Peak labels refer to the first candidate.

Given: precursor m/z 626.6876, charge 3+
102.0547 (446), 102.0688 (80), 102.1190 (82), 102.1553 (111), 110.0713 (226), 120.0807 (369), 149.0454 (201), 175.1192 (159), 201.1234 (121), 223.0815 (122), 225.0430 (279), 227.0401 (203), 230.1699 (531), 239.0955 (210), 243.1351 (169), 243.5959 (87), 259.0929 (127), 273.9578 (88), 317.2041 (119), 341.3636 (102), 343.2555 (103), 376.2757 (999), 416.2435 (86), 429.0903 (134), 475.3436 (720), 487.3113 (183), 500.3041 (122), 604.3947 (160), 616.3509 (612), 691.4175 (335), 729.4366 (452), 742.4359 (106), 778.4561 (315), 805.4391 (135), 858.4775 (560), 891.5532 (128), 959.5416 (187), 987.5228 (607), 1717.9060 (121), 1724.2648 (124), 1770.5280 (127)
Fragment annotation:
376.28	y1 +K(+229.16)
475.34	y2 +V
604.39	y3 +E
691.42	y4 +S
778.46	y5 +S
317.20	b1 +(+229.16)-S
487.31	b3 +IG
616.35	b4 +E
729.44	b5 +L
858.48	b6 +E
987.52	b7 +E
201.12	internal LS
243.14	internal EL
259.09	internal EE
102.05	imm(E)
230.17	intact tag
Assignment: (+229.16)-SIGELEELSSEVK(+229.16)
Estimated probability: 0.99
Formula: C76[13C]8H142N16[15N]2O29; Mass error: +0.6 ppm; Share of listed intensity explained: 64%

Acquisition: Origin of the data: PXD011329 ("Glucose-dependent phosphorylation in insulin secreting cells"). Source organism: Rattus norvegicus. Experimental condition: strain: INS-1E; material: cell lysate; medium: Krebs-Ringer bicarbonate HEPES buffer; multiplexed conditions: high glucose 16.7 mM and low glucose 2.5 mM at 5, 30 and 60 min. The protease used was trypsin. Acquired on LTQ Orbitrap Elite.